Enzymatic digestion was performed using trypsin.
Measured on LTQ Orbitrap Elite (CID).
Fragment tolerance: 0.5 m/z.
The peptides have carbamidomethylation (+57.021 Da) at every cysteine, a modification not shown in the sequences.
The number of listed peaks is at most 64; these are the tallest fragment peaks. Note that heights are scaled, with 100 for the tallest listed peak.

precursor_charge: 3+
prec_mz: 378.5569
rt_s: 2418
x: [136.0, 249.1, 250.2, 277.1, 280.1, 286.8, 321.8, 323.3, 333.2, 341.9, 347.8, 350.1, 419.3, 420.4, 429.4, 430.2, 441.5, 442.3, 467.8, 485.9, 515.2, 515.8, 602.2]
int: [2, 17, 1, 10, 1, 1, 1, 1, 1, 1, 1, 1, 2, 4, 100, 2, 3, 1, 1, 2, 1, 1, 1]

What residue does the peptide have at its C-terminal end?
K, lysine.

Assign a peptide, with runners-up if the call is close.
YLPDLLSGKK (99%)

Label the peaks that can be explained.
y8++ 429.4
b2 277.1
y8-H2O++ 420.4
a2 249.1